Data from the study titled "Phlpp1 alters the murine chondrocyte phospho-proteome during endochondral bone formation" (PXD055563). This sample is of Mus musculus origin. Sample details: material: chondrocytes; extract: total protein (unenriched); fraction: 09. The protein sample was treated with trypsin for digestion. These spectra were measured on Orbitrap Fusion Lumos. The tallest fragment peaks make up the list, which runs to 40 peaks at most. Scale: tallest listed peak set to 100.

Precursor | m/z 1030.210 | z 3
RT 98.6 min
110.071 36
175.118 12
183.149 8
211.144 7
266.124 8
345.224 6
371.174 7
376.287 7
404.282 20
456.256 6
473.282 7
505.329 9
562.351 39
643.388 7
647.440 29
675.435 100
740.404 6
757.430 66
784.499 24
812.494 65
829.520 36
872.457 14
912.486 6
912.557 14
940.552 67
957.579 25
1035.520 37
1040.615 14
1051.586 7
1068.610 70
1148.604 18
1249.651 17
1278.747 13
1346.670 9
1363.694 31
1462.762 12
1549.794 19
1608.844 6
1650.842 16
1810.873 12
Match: [TMTpro]-VTGLHQQPLC[Carbamidomethyl]TSVNTIYDNAVQGLR
Chance of being right: 99%
Modifications: a TMTpro tag on the N-terminus and carbamidomethylation on C10; Calculated monoisotopic mass: 3087.6096 Da; Intensity explained: 93%; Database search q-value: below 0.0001; Source protein: Leucine-rich repeat-containing protein 59 (Lrrc59, Q922Q8); Taxon: Mus musculus; Order taken from the database: P8-L9, A20-V21, G23-L24
Peak identities: 110.071 imm H; 175.118 y1; 183.149 internal-PL-CO; 211.144 internal-PL; 266.124 internal-HQ; 345.224 y3; 371.174 internal-PLC[Carbamidomethyl]; 376.287 a1; 404.282 b1; 456.256 y4-NH3; 473.282 y4; 505.329 b2; 562.351 b3; 643.388 y6; 647.440 a4; 675.435 b4; 740.404 y7-NH3; 757.430 y7; 784.499 a5; 812.494 b5; 872.457 y8; 912.557 a6; 940.552 b6; 1035.520 y9; 1040.615 a7; 1051.586 b7-NH3; 1068.610 b7; 1148.604 y10; 1249.651 y11; 1278.747 b9; 1346.670 y12-NH3; 1363.694 y12; 1462.762 y13; 1549.794 y14; 1608.844 b12-H2O; 1650.842 y15; 1810.873 y16